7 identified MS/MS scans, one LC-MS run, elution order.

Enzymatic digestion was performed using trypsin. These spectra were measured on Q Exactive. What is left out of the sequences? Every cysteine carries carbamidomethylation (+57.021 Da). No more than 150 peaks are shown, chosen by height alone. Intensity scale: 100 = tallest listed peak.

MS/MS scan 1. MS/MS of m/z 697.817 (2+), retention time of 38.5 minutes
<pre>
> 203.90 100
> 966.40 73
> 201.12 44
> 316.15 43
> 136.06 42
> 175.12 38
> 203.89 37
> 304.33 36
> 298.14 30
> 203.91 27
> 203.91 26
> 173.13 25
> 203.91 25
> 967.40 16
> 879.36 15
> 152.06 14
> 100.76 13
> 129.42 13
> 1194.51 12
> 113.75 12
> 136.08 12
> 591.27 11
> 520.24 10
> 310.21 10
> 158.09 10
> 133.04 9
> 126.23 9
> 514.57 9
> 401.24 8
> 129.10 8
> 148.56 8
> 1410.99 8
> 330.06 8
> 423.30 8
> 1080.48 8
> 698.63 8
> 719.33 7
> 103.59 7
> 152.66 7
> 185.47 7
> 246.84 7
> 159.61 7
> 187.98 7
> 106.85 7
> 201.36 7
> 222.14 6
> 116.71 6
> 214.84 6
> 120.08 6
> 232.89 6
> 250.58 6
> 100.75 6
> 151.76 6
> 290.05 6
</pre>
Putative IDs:
* LSDLSCQATEDR, very strong
Explained intensity: 38%
Bond coverage: 8 of 11
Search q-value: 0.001
Precursor neutral mass: 1393.619 Da
Ions assigned: 133.04 [Imm-C(cam)], 158.09 [y1-NH3], 173.13 [a2], 175.12 [y1], 201.12 [b2], 298.14 [b3-H2O], 316.15 [b3], 520.24 [y4], 591.27 [y5], 719.33 [y6], 879.36 [y7], 966.40 [y8], 967.40 [y8 13C], 1194.51 [y10]

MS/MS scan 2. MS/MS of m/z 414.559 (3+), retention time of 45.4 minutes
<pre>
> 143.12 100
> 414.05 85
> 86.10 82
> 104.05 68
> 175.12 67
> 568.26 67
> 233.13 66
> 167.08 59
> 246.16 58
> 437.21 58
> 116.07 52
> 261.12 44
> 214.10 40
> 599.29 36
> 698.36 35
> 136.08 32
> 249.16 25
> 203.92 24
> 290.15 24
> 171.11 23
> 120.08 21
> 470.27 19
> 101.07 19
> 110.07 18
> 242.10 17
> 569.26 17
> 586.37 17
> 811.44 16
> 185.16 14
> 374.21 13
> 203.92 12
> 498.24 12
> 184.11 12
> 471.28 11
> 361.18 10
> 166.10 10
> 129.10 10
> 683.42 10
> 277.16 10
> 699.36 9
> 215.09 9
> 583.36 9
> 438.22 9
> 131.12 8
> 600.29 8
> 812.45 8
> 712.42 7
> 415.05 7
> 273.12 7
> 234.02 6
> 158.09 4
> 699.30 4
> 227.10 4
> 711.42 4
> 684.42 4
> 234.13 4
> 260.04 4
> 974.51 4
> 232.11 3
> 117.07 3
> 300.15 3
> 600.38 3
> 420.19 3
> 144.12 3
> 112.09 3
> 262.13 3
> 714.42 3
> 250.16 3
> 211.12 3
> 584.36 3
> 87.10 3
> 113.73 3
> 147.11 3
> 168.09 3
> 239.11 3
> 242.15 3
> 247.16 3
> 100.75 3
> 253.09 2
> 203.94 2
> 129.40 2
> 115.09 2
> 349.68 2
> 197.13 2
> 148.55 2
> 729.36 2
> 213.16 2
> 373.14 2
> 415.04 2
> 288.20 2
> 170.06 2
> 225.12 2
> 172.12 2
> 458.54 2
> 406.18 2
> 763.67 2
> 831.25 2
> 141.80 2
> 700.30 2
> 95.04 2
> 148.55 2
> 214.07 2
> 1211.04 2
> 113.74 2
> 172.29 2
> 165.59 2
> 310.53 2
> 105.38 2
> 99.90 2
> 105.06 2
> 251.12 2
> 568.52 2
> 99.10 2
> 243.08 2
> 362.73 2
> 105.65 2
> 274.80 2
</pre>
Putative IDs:
* AVPYIVTHDAR, very strong
Explained intensity: 35%
Bond coverage: 9 of 10
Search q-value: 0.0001
Precursor neutral mass: 1240.655 Da
Ions assigned: 86.10 [Imm-L/I], 87.10 [Imm-L/I 13C], 110.07 [Imm-H], 112.09 [Imm-R-NH3], 136.08 [Imm-Y], 143.12 [a2], 144.12 [a2 13C], 158.09 [y1-NH3], 171.11 [b2], 172.12 [b2 13C], 175.12 [y1], 246.16 [y2], 247.16 [y2 13C], 300.15 [y5++], 349.68 [y6++], 361.18 [y3], 374.21 [PYI internal], 498.24 [y4], 599.29 [y5], 600.29 [y5 13C], 698.36 [y6], 699.36 [y6 13C], 811.44 [y7], 812.45 [y7 13C], 974.51 [y8]

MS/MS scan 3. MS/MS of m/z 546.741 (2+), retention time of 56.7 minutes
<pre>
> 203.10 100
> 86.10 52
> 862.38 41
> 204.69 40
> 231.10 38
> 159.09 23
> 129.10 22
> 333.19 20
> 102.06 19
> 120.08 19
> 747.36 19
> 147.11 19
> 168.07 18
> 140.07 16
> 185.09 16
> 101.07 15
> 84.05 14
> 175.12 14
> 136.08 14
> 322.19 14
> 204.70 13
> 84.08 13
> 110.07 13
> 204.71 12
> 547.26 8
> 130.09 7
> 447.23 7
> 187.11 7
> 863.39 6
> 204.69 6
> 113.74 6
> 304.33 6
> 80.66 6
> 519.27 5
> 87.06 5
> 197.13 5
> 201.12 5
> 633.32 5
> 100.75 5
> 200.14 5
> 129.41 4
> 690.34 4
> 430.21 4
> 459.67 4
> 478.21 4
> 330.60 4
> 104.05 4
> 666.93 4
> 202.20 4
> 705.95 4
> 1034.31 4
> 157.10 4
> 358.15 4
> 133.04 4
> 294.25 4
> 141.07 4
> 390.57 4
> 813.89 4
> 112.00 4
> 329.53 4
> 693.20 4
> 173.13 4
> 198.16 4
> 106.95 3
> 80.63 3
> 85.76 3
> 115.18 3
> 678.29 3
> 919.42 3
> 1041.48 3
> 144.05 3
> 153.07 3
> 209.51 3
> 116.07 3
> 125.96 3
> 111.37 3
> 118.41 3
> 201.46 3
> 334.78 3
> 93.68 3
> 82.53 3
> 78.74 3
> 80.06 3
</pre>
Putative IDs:
* TEDGGWNWK, very strong
Explained intensity: 45%
Bond coverage: 7 of 8
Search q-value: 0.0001
Precursor neutral mass: 1091.467 Da
Ions assigned: 84.05 [Imm-E-H2O], 84.08 [Imm-K-NH3], 87.06 [Imm-N], 102.06 [Imm-E], 129.10 [y1-H2O], 130.09 [y1-NH3], 147.11 [y1], 159.09 [Imm-W], 203.10 [a2], 231.10 [b2], 333.19 [y2], 358.15 [GWN internal], 430.21 [y3-NH3], 447.23 [y3], 633.32 [y4], 690.34 [y5], 747.36 [y6], 862.38 [y7], 863.39 [y7 13C]

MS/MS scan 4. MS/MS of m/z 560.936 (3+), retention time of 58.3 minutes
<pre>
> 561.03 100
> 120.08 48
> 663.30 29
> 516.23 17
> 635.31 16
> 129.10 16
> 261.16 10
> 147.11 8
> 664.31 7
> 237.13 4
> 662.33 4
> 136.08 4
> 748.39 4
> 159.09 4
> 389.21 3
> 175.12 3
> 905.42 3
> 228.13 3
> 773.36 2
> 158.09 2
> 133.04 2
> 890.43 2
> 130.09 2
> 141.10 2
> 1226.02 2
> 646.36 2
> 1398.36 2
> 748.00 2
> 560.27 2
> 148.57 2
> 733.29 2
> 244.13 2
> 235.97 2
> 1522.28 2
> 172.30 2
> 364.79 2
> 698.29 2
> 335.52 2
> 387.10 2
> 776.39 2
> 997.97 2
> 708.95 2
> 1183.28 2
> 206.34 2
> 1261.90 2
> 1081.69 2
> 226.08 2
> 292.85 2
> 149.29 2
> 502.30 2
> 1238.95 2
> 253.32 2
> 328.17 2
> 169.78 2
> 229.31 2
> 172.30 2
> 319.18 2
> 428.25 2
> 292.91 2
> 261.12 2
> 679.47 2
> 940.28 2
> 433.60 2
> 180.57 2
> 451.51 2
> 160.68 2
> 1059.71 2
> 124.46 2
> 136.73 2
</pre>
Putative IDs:
* RGNMGFLNECLQNK, very strong
Explained intensity: 49%
Bond coverage: 10 of 13
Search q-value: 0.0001
Precursor neutral mass: 1679.786 Da
Ions assigned: 120.08 [Imm-F], 129.10 [y1-H2O], 130.09 [y1-NH3], 133.04 [Imm-C(cam)], 147.11 [y1], 228.13 [LN internal], 244.13 [y2-NH3], 261.16 [y2], 328.17 [b3], 389.21 [y3], 502.30 [y4], 516.23 [b5], 635.31 [a6], 662.33 [y5], 663.30 [b6], 664.31 [b6 13C], 748.39 [a7], 773.36 [y6-H2O], 776.39 [b7], 890.43 [b8], 905.42 [y7]

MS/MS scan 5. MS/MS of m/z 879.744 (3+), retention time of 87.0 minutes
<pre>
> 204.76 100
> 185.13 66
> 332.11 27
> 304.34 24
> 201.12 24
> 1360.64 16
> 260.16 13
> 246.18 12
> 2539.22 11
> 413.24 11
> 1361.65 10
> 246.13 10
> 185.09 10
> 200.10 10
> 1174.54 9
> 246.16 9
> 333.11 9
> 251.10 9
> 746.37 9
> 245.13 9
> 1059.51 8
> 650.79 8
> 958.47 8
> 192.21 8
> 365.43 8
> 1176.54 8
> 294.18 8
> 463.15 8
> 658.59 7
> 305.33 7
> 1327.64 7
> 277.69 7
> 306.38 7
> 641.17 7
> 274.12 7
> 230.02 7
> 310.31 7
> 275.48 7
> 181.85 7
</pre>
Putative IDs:
* ALLDYCQDNALSVDTSHIMDEVK, strong
Explained intensity: 26%
Bond coverage: 7 of 22
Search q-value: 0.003
Precursor neutral mass: 2636.210 Da
Ions assigned: 185.13 [b2], 246.18 [y2], 413.24 [b4], 958.47 [y8], 1059.51 [y9], 1174.54 [y10], 1360.64 [y12], 1361.65 [y12 13C]

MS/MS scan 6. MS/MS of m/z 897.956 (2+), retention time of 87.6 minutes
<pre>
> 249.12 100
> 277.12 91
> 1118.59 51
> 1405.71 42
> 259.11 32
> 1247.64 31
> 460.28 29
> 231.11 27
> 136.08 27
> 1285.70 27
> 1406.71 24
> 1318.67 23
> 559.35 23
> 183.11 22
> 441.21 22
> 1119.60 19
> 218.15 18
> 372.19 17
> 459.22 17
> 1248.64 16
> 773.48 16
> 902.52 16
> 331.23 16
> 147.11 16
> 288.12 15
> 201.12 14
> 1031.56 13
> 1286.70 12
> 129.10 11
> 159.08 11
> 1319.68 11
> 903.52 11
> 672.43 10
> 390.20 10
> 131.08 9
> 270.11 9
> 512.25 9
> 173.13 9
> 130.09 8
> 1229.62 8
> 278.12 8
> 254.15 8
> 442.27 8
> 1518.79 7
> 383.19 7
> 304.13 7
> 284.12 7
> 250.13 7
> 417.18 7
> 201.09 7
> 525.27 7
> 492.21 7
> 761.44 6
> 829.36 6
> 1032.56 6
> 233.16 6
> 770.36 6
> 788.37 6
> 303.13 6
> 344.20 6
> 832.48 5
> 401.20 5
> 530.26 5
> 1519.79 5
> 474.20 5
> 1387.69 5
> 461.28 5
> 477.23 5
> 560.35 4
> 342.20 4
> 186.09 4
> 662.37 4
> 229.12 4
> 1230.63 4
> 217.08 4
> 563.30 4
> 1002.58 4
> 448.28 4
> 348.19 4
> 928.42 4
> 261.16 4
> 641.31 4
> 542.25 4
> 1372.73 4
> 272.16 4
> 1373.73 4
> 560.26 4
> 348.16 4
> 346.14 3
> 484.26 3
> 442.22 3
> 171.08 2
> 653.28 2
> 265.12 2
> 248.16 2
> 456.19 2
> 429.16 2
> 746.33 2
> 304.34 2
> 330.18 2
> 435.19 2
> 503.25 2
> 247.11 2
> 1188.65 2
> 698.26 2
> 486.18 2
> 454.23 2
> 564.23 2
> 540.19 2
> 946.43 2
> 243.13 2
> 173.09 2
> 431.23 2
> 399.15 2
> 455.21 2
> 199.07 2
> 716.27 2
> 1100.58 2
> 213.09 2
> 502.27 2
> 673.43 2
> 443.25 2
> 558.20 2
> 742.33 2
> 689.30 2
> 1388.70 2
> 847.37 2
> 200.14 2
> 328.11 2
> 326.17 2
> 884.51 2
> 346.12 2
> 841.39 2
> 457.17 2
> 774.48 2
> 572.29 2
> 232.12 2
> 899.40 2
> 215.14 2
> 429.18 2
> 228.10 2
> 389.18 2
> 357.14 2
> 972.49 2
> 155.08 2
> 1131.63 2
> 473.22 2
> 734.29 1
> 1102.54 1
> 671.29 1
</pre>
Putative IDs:
* EFLSAESEETLVELAK, very strong
Explained intensity: 70%
Bond coverage: 14 of 15
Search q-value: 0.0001
Precursor neutral mass: 1793.897 Da
Ions assigned: 129.10 [y1-H2O], 130.09 [y1-NH3], 131.08 [SA-CO internal], 147.11 [y1], 159.08 [SA internal], 173.09 [AE-CO internal], 199.07 [ES-H2O internal], 200.14 [y2-H2O], 201.09 [AE internal], 201.12 [y2-NH3], 215.14 [TL internal], 217.08 [ES internal], 218.15 [y2], 229.12 [VE internal], 233.16 [FL-CO internal], 243.13 [EL internal], 249.12 [a2], 250.13 [a2 13C], 254.15 [LSA-H2O internal], 259.11 [b2-H2O], 261.16 [FL internal], 270.11 [SAE-H2O internal], 272.16 [LSA internal], 277.12 [b2], 278.12 [b2 13C], 288.12 [SAE internal], 328.11 [ESE-H2O internal], 330.18 [FLS-H2O internal], 331.23 [y3], 342.20 [LVE internal], 346.12 [ESE internal], 348.19 [FLS internal], 372.19 [b3-H2O], 390.20 [b3], 401.20 [LSAE internal], 442.27 [y4-H2O], 443.25 [y4-NH3], 459.22 [b4-H2O], 460.28 [y4], 461.28 [y4 13C], 473.22 [EETL internal], 477.23 [b4], 530.26 [b5-H2O], 559.35 [y5], 560.35 [y5 13C], 672.43 [y6], 673.43 [y6 13C], 746.33 [b7-H2O], 773.48 [y7], 774.48 [y7 13C], 884.51 [y8-H2O], 902.52 [y8], 903.52 [y8 13C], 1031.56 [y9], 1032.56 [y9 13C], 1100.58 [y10-H2O], 1118.59 [y10], 1119.60 [y10 13C], 1229.62 [y11-H2O], 1230.63 [y11-H2O 13C], 1247.64 [y11], 1248.64 [y11 13C], 1318.67 [y12], 1319.68 [y12 13C], 1387.69 [y13-H2O], 1388.70 [y13-H2O 13C], 1405.71 [y13], 1406.71 [y13 13C], 1518.79 [y14], 1519.79 [y14 13C]

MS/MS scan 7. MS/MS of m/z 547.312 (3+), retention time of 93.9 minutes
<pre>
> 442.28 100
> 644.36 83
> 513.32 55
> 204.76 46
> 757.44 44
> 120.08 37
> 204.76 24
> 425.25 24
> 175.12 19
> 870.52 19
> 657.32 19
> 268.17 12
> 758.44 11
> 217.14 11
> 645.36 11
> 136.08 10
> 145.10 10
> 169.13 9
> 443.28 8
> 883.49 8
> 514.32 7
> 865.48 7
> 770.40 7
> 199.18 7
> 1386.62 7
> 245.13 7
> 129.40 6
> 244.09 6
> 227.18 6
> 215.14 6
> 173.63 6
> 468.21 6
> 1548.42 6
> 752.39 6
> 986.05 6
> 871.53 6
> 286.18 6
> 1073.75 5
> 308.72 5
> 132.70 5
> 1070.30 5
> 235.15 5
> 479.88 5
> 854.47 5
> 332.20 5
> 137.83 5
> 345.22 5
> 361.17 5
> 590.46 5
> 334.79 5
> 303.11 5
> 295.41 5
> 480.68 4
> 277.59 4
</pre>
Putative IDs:
* TALQQDLLLMAPGLR, very strong
Explained intensity: 67%
Bond coverage: 9 of 14
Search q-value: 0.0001
Precursor neutral mass: 1638.914 Da
Ions assigned: 145.10 [a2], 175.12 [y1], 199.18 [LL-CO internal], 217.14 [LM-CO internal], 227.18 [LL internal], 244.09 [QD internal], 245.13 [LM internal], 268.17 [b3-H2O], 286.18 [b3], 345.22 [y3], 425.25 [y4-NH3], 442.28 [y4], 443.28 [y4 13C], 513.32 [y5], 514.32 [y5 13C], 644.36 [y6], 645.36 [y6 13C], 657.32 [b6], 752.39 [b7-H2O], 757.44 [y7], 758.44 [y7 13C], 770.40 [b7], 865.48 [b8-H2O], 870.52 [y8], 871.53 [y8 13C], 883.49 [b8]